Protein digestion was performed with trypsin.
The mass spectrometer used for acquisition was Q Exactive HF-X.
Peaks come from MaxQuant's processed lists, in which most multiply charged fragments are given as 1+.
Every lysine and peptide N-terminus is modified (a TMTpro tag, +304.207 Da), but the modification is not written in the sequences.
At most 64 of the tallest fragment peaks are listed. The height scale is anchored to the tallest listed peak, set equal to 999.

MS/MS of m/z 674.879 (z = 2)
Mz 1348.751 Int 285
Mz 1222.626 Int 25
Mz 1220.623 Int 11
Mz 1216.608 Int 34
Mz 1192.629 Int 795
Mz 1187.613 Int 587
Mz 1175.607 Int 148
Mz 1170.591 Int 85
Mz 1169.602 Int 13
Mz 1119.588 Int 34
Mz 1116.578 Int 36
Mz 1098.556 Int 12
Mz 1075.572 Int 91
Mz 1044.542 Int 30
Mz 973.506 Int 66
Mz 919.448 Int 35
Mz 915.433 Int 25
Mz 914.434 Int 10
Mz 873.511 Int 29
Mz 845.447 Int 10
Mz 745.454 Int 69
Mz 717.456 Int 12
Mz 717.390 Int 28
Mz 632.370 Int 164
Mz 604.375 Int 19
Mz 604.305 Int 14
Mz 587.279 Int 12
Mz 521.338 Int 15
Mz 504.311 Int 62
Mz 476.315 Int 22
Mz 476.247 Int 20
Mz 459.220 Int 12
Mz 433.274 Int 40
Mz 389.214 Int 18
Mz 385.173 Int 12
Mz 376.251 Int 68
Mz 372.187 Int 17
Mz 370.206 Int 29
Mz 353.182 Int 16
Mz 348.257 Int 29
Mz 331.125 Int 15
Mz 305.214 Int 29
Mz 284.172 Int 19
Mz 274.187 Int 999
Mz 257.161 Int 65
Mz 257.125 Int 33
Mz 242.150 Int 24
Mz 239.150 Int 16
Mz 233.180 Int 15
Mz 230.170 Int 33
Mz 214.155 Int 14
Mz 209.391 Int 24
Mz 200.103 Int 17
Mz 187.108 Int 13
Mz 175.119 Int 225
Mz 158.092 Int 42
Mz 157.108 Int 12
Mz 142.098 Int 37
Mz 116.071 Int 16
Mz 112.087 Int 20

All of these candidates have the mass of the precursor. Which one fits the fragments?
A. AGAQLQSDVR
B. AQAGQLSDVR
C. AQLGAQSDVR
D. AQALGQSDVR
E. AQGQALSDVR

The answer is A. The counts of b and y ions that match are 15 for A, 12 for B, 12 for C, 12 for D and 10 for E.

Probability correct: 99%
Peak assignments: imm R-NH3 at 112.087 | y1-H2O at 157.108 | y1-NH3 at 158.092 | y1 at 175.119 | int AQ at 200.103 | int QL-CO at 214.155 | int QL at 242.150 | int GAQ at 257.125 | y2-NH3 at 257.161 | y2 at 274.187 | tag ion at 305.214 | int QSD at 331.125 | a1 at 348.257 | int QLQ at 370.206 | y3-NH3 at 372.187 | b1 at 376.251 | y3 at 389.214 | b2 at 433.274 | y4-NH3 at 459.220 | y4 at 476.247 | a3 at 476.315 | b3 at 504.311 | y5-NH3 at 587.279 | y5 at 604.305 | a4 at 604.375 | b4 at 632.370 | y6 at 717.390 | a5 at 717.456 | b5 at 745.454 | y7 at 845.447 | b6 at 873.511 | y9 at 973.506 | b8 at 1075.572 | p at 1348.751